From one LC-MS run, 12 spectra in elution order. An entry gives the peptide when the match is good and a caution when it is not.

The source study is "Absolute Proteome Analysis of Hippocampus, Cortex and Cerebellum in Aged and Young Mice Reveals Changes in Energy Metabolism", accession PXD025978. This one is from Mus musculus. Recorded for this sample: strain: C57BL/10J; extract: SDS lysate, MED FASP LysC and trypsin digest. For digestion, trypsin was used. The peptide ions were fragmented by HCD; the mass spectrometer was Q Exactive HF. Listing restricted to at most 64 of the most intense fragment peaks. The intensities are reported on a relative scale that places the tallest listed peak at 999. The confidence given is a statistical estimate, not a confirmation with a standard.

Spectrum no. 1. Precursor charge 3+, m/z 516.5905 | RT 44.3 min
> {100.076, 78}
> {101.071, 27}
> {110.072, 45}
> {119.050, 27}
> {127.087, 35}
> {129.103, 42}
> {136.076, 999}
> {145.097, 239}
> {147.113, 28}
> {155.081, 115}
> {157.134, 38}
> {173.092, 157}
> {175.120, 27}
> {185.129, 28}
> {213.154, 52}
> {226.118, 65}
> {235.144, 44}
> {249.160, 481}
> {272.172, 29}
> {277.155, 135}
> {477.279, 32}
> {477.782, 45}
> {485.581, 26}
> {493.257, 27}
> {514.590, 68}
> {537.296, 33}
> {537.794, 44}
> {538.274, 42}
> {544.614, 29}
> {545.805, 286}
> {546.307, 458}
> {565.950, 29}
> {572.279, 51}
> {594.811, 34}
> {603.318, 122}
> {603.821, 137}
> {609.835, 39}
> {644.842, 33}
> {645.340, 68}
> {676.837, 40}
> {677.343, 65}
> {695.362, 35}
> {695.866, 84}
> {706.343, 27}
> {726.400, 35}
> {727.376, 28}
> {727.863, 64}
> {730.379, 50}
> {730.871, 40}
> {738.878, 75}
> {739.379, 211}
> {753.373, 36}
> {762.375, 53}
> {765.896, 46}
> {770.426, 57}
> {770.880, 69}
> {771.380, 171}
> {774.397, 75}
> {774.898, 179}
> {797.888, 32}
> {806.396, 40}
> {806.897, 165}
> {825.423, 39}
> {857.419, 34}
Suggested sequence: VYAAHNSVVIDECK
Conf.: 0.25
Other possibilities: RASSRSEHSGGTSTK (confidence 0.15)
Matched peaks (top candidate):
| m/z | ion |
|---|---|
| 110.072 | immonium H |
| 129.103 | y1-H2O |
| 136.076 | immonium Y |
| 147.113 | y1 |
| 235.144 | a2 |
| 572.279 | y10 2+ |
| 706.343 | y6 |

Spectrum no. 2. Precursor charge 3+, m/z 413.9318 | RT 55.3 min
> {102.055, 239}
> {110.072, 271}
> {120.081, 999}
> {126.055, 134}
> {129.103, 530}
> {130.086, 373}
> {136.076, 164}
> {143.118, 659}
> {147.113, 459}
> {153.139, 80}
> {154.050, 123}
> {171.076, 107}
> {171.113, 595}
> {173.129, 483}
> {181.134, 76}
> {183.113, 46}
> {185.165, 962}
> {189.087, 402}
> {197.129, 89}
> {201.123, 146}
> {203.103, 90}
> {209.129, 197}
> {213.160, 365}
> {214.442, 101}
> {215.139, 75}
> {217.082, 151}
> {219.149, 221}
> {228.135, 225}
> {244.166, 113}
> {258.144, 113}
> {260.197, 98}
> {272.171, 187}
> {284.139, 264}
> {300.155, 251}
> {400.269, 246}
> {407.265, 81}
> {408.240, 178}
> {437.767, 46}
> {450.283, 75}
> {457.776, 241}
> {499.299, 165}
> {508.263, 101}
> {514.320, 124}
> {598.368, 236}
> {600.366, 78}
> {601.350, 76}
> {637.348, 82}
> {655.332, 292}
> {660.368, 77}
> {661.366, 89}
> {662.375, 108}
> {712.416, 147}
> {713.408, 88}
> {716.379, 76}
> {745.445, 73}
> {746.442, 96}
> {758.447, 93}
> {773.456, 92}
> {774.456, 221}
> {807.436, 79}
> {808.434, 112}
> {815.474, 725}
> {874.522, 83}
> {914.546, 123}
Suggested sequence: IVLVGGSTRIPK
Conf.: 0.70
Other possibilities: LVLVGGSTRIPK (confidence 0.25)
Matched peaks (top candidate):
| m/z | ion |
|---|---|
| 129.103 | y1-H2O |
| 130.086 | y1-NH3 |
| 147.113 | y1 |
| 185.165 | a2 |
| 213.160 | b2 |
| 244.166 | y2 |
| 408.240 | y8 2+ |
| 457.776 | y9 2+ |
| 514.320 | y10 2+ |
| 758.447 | y7 |
| 815.474 | y8 |
| 914.546 | y9 |

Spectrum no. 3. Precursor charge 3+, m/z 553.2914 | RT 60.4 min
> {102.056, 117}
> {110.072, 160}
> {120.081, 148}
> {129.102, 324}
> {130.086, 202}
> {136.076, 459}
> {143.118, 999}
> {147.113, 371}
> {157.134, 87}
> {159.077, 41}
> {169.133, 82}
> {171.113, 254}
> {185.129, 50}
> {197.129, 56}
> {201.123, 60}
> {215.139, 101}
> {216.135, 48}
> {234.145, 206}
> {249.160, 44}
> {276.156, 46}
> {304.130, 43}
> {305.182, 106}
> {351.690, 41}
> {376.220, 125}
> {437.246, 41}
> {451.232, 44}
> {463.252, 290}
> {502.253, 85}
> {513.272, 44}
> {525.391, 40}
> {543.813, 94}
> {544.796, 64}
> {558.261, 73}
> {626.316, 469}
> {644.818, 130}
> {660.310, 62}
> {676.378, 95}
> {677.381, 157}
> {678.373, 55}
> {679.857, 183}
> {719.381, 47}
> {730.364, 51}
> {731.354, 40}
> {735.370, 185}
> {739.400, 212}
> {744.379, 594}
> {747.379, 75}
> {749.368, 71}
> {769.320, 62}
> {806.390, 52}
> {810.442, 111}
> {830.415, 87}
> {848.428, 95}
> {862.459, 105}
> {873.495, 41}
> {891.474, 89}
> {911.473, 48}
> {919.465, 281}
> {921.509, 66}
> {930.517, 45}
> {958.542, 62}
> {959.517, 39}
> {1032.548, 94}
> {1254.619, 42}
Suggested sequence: GIEGRYATALYSAASK
Conf.: 0.99
Other possibilities: none
Calculated monoisotopic mass: 1656.8471 Da | Mass error: +3.2 ppm | Protein's organism: Mus musculus
Matched peaks:
| m/z | ion |
|---|---|
| 102.056 | immonium E |
| 129.102 | y1-H2O |
| 130.086 | y1-NH3 |
| 136.076 | immonium Y |
| 143.118 | a2 |
| 147.113 | y1 |
| 157.134 | int AL-CO |
| 159.077 | int SA |
| 171.113 | b2 |
| 185.129 | int AL |
| 216.135 | y2-H2O |
| 234.145 | y2 |
| 305.182 | y3 |
| 376.220 | y4 |
| 451.232 | b9-H2O 2+ |
| 463.252 | y5 |
| 626.316 | y6 |
| 679.857 | y13 2+ |
| 719.381 | a7 |
| 735.370 | y14-H2O 2+ |
| 739.400 | y7 |
| 744.379 | y14 2+ |
| 747.379 | b7 |
| 810.442 | y8 |
| 830.415 | b8-H2O |
| 848.428 | b8 |
| 891.474 | a9 |
| 919.465 | b9 |
| 1032.548 | b10 |

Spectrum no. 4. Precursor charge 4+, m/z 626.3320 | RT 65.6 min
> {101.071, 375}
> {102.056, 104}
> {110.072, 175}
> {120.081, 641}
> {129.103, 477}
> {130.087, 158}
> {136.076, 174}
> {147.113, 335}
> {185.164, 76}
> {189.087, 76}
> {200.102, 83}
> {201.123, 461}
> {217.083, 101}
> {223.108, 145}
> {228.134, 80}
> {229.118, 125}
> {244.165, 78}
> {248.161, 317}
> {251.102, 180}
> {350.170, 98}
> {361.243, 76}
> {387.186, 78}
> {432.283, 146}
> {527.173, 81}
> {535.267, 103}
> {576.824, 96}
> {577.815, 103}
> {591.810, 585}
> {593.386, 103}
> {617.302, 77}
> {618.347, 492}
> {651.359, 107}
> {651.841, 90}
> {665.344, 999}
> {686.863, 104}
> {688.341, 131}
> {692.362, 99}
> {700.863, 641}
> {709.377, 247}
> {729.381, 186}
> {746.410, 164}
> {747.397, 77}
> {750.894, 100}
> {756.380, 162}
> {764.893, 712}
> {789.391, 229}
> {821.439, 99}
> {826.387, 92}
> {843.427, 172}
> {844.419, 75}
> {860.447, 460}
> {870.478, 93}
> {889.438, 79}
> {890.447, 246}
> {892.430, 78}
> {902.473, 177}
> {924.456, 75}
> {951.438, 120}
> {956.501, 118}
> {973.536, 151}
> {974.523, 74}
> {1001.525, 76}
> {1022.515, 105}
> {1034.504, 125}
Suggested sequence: KEEPSPSRSALFAQLNQGEAITK via the M+1 peak
Conf.: 0.99
Other possibilities: none
Calculated monoisotopic mass: 2500.2922 Da | Protein's organism: Mus musculus
Matched peaks:
| m/z | ion |
|---|---|
| 101.071 | immonium Q |
| 102.056 | immonium E |
| 120.081 | immonium F |
| 129.103 | y1-H2O |
| 130.087 | y1-NH3 |
| 147.113 | y1 |
| 200.102 | int AQ |
| 228.134 | int LN |
| 248.161 | y2 |
| 361.243 | y3 |
| 387.186 | b3 |
| 432.283 | y4 |
| 535.267 | b10 2+ |
| 577.815 | y11-H2O 2+ |
| 591.810 | b11 2+ |
| 618.347 | y6 |
| 651.841 | y12-NH3 2+ |
| 665.344 | b12 2+ |
| 700.863 | b13 2+ |
| 729.381 | y7-NH3 |
| 746.410 | y7 |
| 756.380 | b14-NH3 2+ |
| 764.893 | b14 2+ |
| 821.439 | b15 2+ |
| 843.427 | y8-NH3 |
| 860.447 | y8 |
| 956.501 | y9-NH3 |
| 973.536 | y9 |

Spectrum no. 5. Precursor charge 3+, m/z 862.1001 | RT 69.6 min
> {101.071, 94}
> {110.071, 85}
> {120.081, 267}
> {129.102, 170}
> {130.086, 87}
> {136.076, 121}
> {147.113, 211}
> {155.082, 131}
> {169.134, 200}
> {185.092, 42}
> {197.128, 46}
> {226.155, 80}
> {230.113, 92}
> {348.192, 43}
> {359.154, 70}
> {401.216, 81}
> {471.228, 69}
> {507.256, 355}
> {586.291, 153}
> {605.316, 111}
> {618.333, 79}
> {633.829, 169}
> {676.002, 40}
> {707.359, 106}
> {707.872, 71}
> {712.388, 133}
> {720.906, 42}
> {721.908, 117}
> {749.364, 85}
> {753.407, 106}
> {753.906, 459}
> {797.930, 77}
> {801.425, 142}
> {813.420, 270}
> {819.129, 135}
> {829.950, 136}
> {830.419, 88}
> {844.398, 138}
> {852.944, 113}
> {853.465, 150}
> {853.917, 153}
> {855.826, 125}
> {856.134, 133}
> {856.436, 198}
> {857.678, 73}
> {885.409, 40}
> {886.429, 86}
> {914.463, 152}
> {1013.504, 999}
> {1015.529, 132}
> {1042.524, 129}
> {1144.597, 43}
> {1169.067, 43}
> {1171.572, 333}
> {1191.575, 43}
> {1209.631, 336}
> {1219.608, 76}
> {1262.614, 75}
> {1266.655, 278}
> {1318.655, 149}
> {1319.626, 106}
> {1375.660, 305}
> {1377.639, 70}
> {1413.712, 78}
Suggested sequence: AN(deam)SVRNAVTQEFGPVPDTARYYK
Conf.: 0.55
Other possibilities: ANSVRN(deam)AVTQEFGPVPDTARYYK (confidence 0.35)
Protein's organism: Mus musculus
Matched peaks (top candidate):
| m/z | ion |
|---|---|
| 101.071 | immonium Q |
| 120.081 | immonium F |
| 129.102 | y1-H2O |
| 130.086 | y1-NH3 |
| 136.076 | immonium Y |
| 147.113 | y1 |
| 155.082 | int GP |
| 169.134 | int PV-CO |
| 197.128 | int PV |
| 230.113 | int TQ |
| 359.154 | int TQE |
| 401.216 | y6 2+ |
| 507.256 | y8 2+ |
| 586.291 | b11 2+ |
| 605.316 | y10 2+ |
| 633.829 | y11 2+ |
| 707.359 | y12 2+ |
| 801.425 | y6 |
| 813.420 | b8 |
| 856.436 | parent-NH3 3+ |
| 886.429 | y15 2+ |
| 914.463 | b9 |
| 1013.504 | y8 |
| 1042.524 | b10 |
| 1171.572 | b11 |
| 1209.631 | y10 |
| 1219.608 | b22 2+ |
| 1266.655 | y11 |
| 1318.655 | b12 |
| 1375.660 | b13 |
| 1413.712 | y12 |

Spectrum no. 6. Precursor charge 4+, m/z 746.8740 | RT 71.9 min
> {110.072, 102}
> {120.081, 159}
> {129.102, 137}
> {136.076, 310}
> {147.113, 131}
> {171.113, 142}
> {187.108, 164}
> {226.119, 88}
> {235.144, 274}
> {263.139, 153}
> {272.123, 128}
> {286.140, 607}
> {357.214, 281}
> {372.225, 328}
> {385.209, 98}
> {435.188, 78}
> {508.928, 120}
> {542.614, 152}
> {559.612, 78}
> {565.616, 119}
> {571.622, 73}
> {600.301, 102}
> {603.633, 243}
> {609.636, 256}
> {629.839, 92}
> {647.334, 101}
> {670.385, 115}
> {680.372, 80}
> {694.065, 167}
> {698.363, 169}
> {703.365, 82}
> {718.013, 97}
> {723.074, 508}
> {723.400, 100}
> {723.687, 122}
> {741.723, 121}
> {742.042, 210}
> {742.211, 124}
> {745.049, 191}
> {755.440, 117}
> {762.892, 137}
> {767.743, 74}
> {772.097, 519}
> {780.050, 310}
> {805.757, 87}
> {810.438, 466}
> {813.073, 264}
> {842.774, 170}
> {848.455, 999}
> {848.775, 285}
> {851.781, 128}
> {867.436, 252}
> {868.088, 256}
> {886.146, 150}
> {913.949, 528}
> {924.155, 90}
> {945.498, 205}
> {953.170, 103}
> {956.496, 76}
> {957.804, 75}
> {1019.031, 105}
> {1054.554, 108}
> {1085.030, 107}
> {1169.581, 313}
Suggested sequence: LGDVYVN(deam)DAFGTAHRAHSSMVGVNLPQK
Conf.: 0.85
Other possibilities: none
Calculated monoisotopic mass: 2983.4610 Da | Mass error: +2.0 ppm | Protein's organism: Mus musculus
Matched peaks:
| m/z | ion |
|---|---|
| 110.072 | immonium H |
| 120.081 | immonium F |
| 129.102 | y1-H2O |
| 136.076 | immonium Y |
| 147.113 | y1 |
| 171.113 | b2 |
| 272.123 | int GDV |
| 286.140 | b3 |
| 357.214 | a4 |
| 372.225 | y3 |
| 385.209 | b4 |
| 435.188 | int GDVY |
| 647.334 | b6 |
| 703.365 | y20 3+ |
| 755.440 | y7 |
| 780.050 | y22 3+ |
| 813.073 | y23 3+ |
| 867.436 | y24 3+ |
| 945.498 | y18 2+ |
| 957.804 | y27 3+ |
| 1019.031 | y19 2+ |
| 1054.554 | y20 2+ |
| 1169.581 | y22 2+ |

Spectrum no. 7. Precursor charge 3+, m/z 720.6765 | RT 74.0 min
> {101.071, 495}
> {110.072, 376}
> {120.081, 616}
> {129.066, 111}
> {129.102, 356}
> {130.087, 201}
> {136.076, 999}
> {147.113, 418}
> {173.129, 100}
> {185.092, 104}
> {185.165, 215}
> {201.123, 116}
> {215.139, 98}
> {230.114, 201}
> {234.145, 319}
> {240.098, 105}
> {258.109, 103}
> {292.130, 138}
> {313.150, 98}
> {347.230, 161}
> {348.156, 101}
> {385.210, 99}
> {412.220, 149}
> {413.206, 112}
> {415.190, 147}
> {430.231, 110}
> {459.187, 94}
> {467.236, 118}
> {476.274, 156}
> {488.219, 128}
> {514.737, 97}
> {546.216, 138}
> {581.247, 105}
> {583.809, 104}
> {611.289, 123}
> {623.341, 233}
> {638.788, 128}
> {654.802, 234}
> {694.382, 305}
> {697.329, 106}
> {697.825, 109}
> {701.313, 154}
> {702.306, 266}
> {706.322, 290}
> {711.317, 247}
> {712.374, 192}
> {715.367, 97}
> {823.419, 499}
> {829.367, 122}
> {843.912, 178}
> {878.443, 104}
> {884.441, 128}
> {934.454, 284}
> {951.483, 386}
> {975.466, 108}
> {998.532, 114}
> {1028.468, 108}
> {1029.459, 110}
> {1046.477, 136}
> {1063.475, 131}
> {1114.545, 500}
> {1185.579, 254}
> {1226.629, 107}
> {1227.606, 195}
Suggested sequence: QTTVSN(deam)SQQAYQEAFEISK
Conf.: 0.90
Other possibilities: none
Calculated monoisotopic mass: 2159.0019 Da | Mass error: +2.7 ppm | Protein's organism: Mus musculus
Matched peaks:
| m/z | ion |
|---|---|
| 101.071 | a1 |
| 120.081 | immonium F |
| 129.102 | y1-H2O |
| 130.087 | y1-NH3 |
| 136.076 | immonium Y |
| 147.113 | y1 |
| 173.129 | int TV-CO |
| 201.123 | int TV |
| 230.114 | b2 |
| 234.145 | y2 |
| 240.098 | int QE-H2O |
| 258.109 | int QE |
| 292.130 | int YQ |
| 313.150 | b3-H2O |
| 347.230 | y3 |
| 348.156 | int EAF |
| 412.220 | y7 2+ |
| 413.206 | b4-NH3 |
| 430.231 | b4 |
| 459.187 | int N(deam)SQQ |
| 467.236 | y8-H2O 2+ |
| 476.274 | y4 |
| 623.341 | y5 |
| 694.382 | y6 |
| 701.313 | b7-H2O |
| 702.306 | b7-NH3 |
| 823.419 | y7 |
| 829.367 | b8-H2O |
| 934.454 | y8-NH3 |
| 951.483 | y8 |
| 1028.468 | b10-H2O |
| 1029.459 | b10-NH3 |
| 1046.477 | b10 |
| 1114.545 | y9 |
| 1185.579 | y10 |

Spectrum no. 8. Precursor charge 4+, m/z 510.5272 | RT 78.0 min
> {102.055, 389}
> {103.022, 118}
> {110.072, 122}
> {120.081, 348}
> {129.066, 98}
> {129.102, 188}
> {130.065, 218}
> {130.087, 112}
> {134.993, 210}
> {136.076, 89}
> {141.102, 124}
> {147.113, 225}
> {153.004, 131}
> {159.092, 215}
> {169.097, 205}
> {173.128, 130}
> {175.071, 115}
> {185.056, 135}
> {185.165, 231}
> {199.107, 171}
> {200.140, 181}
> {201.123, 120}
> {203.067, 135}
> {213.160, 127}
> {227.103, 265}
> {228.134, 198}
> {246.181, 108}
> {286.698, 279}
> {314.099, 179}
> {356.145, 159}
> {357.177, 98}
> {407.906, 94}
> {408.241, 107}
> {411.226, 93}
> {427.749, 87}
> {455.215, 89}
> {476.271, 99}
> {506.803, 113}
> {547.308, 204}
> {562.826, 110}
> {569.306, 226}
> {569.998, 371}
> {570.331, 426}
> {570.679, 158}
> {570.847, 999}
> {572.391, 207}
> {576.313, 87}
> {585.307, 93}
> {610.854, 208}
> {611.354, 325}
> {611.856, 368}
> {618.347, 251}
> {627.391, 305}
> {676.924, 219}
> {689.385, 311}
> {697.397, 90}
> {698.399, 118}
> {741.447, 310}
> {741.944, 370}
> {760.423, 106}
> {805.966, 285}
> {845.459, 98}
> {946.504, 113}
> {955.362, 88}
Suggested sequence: N(deam)SEPEEVIPSRLDIRVGK
Conf.: 0.98
Other possibilities: none
Calculated monoisotopic mass: 2038.0695 Da | Mass error: +5.0 ppm | Protein's organism: Mus musculus
Matched peaks:
| m/z | ion |
|---|---|
| 102.055 | immonium E |
| 129.102 | y1-H2O |
| 130.087 | y1-NH3 |
| 147.113 | y1 |
| 175.071 | a2 |
| 185.056 | b2-H2O |
| 203.067 | b2 |
| 286.698 | y5 2+ |
| 314.099 | b3-H2O |
| 356.145 | int EPE |
| 427.749 | y15 4+ |
| 455.215 | int PEEV |
| 569.306 | int PSRLD |
| 569.998 | y15 3+ |
| 570.331 | y15 3+ M+1 |
| 570.847 | y10 2+ |
| 572.391 | y5 |
| 627.391 | y11 2+ |
| 676.924 | y12 2+ |
| 741.447 | y13 2+ |
| 741.944 | y13 2+ M+1 |
| 805.966 | y14 2+ |

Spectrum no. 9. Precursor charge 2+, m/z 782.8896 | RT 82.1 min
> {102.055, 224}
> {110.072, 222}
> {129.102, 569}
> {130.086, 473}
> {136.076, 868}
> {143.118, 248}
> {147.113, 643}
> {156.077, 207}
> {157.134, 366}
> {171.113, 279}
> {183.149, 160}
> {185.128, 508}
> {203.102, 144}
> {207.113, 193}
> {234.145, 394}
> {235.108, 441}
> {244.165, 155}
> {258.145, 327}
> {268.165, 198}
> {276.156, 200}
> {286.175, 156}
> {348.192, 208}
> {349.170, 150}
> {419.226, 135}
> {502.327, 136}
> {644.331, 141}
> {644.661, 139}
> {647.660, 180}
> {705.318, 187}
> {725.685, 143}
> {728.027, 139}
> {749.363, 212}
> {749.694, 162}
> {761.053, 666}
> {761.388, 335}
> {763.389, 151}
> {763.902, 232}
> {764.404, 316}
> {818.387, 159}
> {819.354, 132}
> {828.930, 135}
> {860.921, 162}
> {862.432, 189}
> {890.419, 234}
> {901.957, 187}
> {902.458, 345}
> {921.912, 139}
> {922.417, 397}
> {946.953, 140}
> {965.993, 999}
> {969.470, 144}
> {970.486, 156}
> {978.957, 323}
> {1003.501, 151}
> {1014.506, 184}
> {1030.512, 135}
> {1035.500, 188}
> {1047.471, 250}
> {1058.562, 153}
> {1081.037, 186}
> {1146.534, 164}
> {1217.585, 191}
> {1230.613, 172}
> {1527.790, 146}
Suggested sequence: YAIAVNDLGTEYVH
Conf.: 0.80
Other possibilities: none
Matched peaks:
| m/z | ion |
|---|---|
| 102.055 | immonium E |
| 110.072 | immonium H |
| 136.076 | immonium Y |
| 156.077 | y1 |
| 207.113 | a2 |
| 235.108 | b2 |
| 348.192 | b3 |
| 419.226 | b4 |
| 705.318 | y6 |
| 1047.471 | y9 |
| 1146.534 | y10 |
| 1217.585 | y11 |

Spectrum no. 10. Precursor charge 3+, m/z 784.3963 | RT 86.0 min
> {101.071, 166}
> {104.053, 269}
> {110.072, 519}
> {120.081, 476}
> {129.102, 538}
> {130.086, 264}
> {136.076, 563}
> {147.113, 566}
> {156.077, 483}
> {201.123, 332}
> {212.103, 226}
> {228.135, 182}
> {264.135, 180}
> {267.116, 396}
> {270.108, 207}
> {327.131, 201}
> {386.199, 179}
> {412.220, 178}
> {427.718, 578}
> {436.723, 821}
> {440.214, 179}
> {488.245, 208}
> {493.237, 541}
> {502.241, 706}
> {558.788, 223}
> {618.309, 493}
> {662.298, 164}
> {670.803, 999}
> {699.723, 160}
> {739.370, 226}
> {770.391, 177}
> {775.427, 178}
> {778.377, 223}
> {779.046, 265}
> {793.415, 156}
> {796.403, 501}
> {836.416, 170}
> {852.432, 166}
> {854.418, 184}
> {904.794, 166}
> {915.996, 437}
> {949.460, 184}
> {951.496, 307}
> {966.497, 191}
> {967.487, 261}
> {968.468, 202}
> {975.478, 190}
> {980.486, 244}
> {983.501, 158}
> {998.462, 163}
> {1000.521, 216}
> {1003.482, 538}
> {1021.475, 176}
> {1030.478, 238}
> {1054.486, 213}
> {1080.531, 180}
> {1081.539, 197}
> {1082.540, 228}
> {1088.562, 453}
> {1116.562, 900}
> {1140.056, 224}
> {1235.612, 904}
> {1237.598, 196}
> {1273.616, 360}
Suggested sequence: YGGRHTVTMIPGDGIGPELMLH
Conf.: 0.90
Other possibilities: none
Calculated monoisotopic mass: 2350.1562 Da | Mass error: +4.6 ppm | Protein's organism: Mus musculus
Matched peaks:
| m/z | ion |
|---|---|
| 104.053 | immonium M |
| 110.072 | immonium H |
| 136.076 | immonium Y |
| 156.077 | y1 |
| 201.123 | int TV |
| 228.135 | int GIG |
| 270.108 | int PGD |
| 327.131 | int PGDG |
| 386.199 | b7 2+ |
| 427.718 | b8-H2O 2+ |
| 436.723 | b8 2+ |
| 440.214 | int PGDGI |
| 493.237 | b9-H2O 2+ |
| 502.241 | b9 2+ |
| 558.788 | b10 2+ |
| 618.309 | y12 2+ |
| 796.403 | y7 |
| 854.418 | b8-H2O |
| 967.487 | b19-H2O 2+ |
| 975.478 | a9 |
| 1003.482 | b9 |
| 1081.539 | y10 |
| 1082.540 | y10 M+1 |
| 1088.562 | a10 |
| 1116.562 | b10 |
| 1235.612 | y12 |

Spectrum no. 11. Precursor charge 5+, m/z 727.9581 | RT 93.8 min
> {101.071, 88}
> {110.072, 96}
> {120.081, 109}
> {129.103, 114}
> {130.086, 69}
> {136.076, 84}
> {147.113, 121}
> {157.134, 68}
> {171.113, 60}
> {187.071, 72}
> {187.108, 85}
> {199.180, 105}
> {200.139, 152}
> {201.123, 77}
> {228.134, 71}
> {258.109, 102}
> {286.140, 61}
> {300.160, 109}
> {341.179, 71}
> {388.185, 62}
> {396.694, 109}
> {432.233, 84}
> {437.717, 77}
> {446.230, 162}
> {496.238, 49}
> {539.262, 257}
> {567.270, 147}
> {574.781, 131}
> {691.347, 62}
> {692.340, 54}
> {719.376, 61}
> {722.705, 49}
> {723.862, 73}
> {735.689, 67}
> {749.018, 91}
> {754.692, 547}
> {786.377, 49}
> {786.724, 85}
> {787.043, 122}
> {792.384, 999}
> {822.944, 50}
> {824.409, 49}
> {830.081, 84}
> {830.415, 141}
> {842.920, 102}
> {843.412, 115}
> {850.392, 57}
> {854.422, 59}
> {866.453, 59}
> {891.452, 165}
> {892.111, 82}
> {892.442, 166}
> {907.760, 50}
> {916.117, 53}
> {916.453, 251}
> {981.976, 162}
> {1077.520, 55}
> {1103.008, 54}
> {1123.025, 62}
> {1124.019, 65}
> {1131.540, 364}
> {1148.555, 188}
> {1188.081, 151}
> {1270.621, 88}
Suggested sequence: NLMHAPQVADAILGNQMFTHYDRAHIAQLCEK
Conf.: 0.99
Other possibilities: none
Calculated monoisotopic mass: 3634.7595 Da | Mass error: -1.5 ppm
Matched peaks:
| m/z | ion |
|---|---|
| 101.071 | immonium Q |
| 110.072 | immonium H |
| 120.081 | immonium F |
| 129.103 | y1-H2O |
| 130.086 | y1-NH3 |
| 136.076 | immonium Y |
| 147.113 | y1 |
| 171.113 | int VA |
| 187.071 | int AD |
| 200.139 | a2 |
| 228.134 | b2 |
| 258.109 | int ADA |
| 286.140 | int VAD |
| 388.185 | b7-NH3 2+ |
| 396.694 | b7 2+ |
| 437.717 | b8-NH3 2+ |
| 446.230 | b8 2+ |
| 496.238 | b4 |
| 539.262 | b10 2+ |
| 567.270 | b5 |
| 574.781 | b11 2+ |
| 691.347 | y6 |
| 723.862 | y12 2+ |
| 735.689 | y18 3+ |
| 754.692 | y19 3+ |
| 792.384 | b7 |
| 830.081 | y21 3+ |
| 830.415 | y21 3+ M+1 |
| 842.920 | y14 2+ |
| 891.452 | b8 |
| 892.111 | y23 3+ |
| 892.442 | y23 3+ M+1 |
| 916.453 | y15 2+ |
| 981.976 | y16 2+ |
| 1077.520 | b10 |
| 1103.008 | y18 2+ |
| 1123.025 | y19-NH3 2+ |
| 1131.540 | y19 2+ |
| 1148.555 | b11 |
| 1188.081 | y20 2+ |

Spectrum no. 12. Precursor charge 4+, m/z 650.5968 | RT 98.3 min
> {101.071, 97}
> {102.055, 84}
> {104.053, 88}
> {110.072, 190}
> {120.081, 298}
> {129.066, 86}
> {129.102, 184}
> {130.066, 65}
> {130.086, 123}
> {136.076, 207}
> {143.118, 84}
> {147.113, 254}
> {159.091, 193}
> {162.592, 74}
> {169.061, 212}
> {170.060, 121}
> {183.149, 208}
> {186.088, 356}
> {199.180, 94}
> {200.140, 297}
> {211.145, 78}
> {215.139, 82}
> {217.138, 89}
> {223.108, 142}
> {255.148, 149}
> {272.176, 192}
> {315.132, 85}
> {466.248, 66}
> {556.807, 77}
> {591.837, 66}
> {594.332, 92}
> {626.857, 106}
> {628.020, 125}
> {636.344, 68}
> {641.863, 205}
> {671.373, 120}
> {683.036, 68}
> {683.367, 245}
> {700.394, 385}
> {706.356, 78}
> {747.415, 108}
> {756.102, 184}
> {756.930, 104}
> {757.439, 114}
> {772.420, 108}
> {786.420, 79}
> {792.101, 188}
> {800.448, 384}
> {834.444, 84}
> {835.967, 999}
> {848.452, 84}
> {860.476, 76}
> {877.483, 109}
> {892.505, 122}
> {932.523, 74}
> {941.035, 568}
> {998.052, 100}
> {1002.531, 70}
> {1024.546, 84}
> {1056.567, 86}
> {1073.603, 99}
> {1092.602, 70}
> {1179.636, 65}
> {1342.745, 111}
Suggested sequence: GQETSTNPIASIFAWSRGLAHRAK via the M+1 peak
Conf.: 0.90
Other possibilities: none
Calculated monoisotopic mass: 2597.3463 Da | Protein's organism: Mus musculus
Matched peaks:
| m/z | ion |
|---|---|
| 101.071 | immonium Q |
| 102.055 | immonium E |
| 110.072 | immonium H |
| 120.081 | immonium F |
| 129.102 | y1-H2O |
| 130.086 | y1-NH3 |
| 147.113 | y1 |
| 159.091 | immonium W |
| 169.061 | b2-NH3 |
| 183.149 | int PI-CO |
| 186.088 | b2 |
| 200.140 | y2-H2O |
| 211.145 | int PI |
| 315.132 | b3 |
| 626.857 | y11 2+ |
| 700.394 | y12 2+ |
| 756.930 | y13 2+ |
| 800.448 | y14 2+ |
| 835.967 | y15 2+ |
| 892.505 | y16 2+ |
| 932.523 | y17-NH3 2+ |
| 941.035 | y17 2+ |
| 998.052 | y18 2+ |